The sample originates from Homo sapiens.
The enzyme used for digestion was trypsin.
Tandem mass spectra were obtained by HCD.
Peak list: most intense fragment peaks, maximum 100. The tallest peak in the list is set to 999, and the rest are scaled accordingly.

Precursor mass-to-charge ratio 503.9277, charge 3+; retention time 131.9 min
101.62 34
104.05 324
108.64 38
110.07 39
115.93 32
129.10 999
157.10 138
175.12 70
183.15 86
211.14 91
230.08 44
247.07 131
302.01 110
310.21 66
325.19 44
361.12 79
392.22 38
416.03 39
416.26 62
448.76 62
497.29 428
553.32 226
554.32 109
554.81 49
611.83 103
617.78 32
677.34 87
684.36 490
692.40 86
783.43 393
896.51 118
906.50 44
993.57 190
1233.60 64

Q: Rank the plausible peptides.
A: GVMDNPLVMHQLR
Reliability: secure, 99%
Also possible: none found

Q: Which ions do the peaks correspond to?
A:
104.05 → imm. M
110.07 → imm. H
129.10 → a2
157.10 → b2
175.12 → y1
183.15 → PL-CO internal
211.14 → PL internal
230.08 → DN internal
247.07 → MD internal
310.21 → PLV internal
325.19 → NPL internal
361.12 → MDN internal
392.22 → y6 2+
416.26 → y3
448.76 → y7 2+
497.29 → y8 2+
553.32 → y4
554.32 → y9 2+
611.83 → y10 2+
677.34 → y11 2+
684.36 → y5
783.43 → y6
896.51 → y7
993.57 → y8

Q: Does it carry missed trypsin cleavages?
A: No, none.

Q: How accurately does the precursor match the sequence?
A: The m/z calculates to 503.9270, so the error is +1.4 ppm.